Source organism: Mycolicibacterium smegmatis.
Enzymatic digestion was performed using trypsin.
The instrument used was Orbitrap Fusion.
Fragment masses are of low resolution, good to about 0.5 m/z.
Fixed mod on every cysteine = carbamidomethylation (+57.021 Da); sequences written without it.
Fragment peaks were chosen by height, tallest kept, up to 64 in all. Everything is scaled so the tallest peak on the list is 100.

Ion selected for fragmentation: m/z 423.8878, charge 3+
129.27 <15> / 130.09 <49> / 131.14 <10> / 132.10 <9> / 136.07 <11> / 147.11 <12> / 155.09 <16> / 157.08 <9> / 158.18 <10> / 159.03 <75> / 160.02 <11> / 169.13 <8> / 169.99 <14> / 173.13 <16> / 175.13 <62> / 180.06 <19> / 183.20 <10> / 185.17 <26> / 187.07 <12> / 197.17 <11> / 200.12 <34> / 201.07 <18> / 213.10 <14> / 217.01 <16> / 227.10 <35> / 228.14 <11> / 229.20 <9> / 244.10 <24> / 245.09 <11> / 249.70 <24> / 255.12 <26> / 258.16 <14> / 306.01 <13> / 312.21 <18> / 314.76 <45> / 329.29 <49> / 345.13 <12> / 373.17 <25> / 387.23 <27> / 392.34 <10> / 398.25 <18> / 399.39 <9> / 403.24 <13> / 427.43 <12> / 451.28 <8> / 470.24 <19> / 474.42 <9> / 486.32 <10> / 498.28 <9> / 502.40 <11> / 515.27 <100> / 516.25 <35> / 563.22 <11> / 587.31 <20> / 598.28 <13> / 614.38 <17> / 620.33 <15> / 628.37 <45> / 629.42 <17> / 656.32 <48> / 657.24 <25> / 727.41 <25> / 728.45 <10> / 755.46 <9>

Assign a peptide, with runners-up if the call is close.
SREPWVWGPR
P(correct): 99%

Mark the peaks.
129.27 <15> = none / 130.09 <49> = none / 131.14 <10> = none / 132.10 <9> = none / 136.07 <11> = none / 147.11 <12> = none / 155.09 <16> = none / 157.08 <9> = y1-H2O / 158.18 <10> = none / 159.03 <75> = imm W / 160.02 <11> = none / 169.13 <8> = none / 169.99 <14> = none / 173.13 <16> = none / 175.13 <62> = y1 / 180.06 <19> = none / 183.20 <10> = none / 185.17 <26> = none / 187.07 <12> = b3^2 / 197.17 <11> = none / 200.12 <34> = none / 201.07 <18> = none / 213.10 <14> = none / 217.01 <16> = none / 227.10 <35> = b2-NH3 / 228.14 <11> = none / 229.20 <9> = none / 244.10 <24> = b2 / 245.09 <11> = none / 249.70 <24> = none / 255.12 <26> = y2-NH3 / 258.16 <14> = none / 306.01 <13> = none / 312.21 <18> = y3-NH3 / 314.76 <45> = none / 329.29 <49> = y3 / 345.13 <12> = none / 373.17 <25> = b3 / 387.23 <27> = none / 392.34 <10> = none / 398.25 <18> = none / 399.39 <9> = none / 403.24 <13> = none / 427.43 <12> = none / 451.28 <8> = none / 470.24 <19> = b4 / 474.42 <9> = none / 486.32 <10> = none / 498.28 <9> = y4-NH3 / 502.40 <11> = none / 515.27 <100> = y4 / 516.25 <35> = y4+i / 563.22 <11> = none / 587.31 <20> = none / 598.28 <13> = none / 614.38 <17> = y5 / 620.33 <15> = none / 628.37 <45> = none / 629.42 <17> = none / 656.32 <48> = b5 / 657.24 <25> = b5+i / 727.41 <25> = none / 728.45 <10> = none / 755.46 <9> = b6

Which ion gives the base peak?
The peak at m/z 515.27 comes from y4, that is, the last 4 residues (WGPR), charge 1+.